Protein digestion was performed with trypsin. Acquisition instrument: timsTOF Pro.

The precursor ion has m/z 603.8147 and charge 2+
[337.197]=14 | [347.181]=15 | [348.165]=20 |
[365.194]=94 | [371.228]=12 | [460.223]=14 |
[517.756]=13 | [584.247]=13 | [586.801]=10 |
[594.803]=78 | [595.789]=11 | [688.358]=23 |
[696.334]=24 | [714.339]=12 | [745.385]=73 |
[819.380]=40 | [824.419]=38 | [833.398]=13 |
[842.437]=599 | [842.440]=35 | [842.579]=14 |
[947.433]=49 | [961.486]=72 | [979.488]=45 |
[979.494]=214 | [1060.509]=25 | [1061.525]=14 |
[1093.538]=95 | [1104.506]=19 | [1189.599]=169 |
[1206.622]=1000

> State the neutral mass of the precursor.
Result 1205.615 Da; calc: (m/z − 1.00728) × 2.

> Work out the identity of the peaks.
337.197: a3; 347.181: b3-H2O; 348.165: b3-NH3; 365.194: b3; 371.228: y3-NH3; 688.358: y6; 745.385: y7; 819.380: b8; 824.419: y8-H2O; 842.437: y8; 947.433: b9; 961.486: y9-H2O; 979.494: y9; 1060.509: b10; 1093.538: y10; 1206.622: precursor

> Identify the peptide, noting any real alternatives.
INHPGGQDQLK (confidence 99%)